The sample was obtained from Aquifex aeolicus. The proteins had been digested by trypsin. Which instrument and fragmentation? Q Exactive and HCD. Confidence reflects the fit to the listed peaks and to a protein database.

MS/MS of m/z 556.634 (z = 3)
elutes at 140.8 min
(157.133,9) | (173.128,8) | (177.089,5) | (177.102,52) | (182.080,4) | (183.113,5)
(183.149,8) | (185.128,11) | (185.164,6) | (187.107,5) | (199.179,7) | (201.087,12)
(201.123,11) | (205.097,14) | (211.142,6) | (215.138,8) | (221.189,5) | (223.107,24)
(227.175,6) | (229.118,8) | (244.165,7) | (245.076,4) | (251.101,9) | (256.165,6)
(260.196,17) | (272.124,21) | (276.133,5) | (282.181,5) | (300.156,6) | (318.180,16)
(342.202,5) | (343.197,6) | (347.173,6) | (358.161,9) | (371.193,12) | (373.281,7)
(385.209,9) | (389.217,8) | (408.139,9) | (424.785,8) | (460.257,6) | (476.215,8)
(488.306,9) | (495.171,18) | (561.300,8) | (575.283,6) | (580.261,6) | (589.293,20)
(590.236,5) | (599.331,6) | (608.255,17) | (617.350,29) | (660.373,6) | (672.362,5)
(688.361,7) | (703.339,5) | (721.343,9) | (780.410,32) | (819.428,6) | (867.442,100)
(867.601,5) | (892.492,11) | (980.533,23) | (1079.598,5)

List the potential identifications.
GFIAAEVISYEDLIK
Conf.: near certain, 99%
Competing matches: none

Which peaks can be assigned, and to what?
157.133 (IA-CO internal); 173.128 (IS-CO internal); 177.102 (a2); 183.113 (IS-H2O internal); 185.128 (IA internal); 199.179 (LI-CO internal); 201.087 (AE internal); 201.123 (IS internal); 205.097 (b2); 223.107 (SY-CO internal); 227.175 (LI internal); 229.118 (EV internal); 245.076 (ED internal); 251.101 (SY internal); 256.165 (IAA internal); 260.196 (y2); 272.124 (AAE internal); 300.156 (AEV internal); 318.180 (b3); 342.202 (EVI internal); 358.161 (EDL internal); 371.193 (AAEV internal); 373.281 (y3); 385.209 (IAAE internal); 389.217 (b4); 408.139 (YED internal); 460.257 (b5); 488.306 (y4); 495.171 (SYED internal); 561.300 (a6); 589.293 (b6); 599.331 (y5-H2O); 617.350 (y5); 660.373 (a7); 688.361 (b7); 780.410 (y6); 867.442 (y7); 980.533 (y8); 1079.598 (y9)

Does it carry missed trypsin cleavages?
Missed cleavages: none.

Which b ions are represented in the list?
b2, b3, b4, b5, b6 and b7.

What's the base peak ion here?
m/z 867.442 is labelled y7, which refers to the last 7 residues (SYEDLIK), charge 1+.

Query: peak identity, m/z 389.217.
The signal at m/z 389.217 is annotated b4: the first 4 residues (GFIA), charge 1+.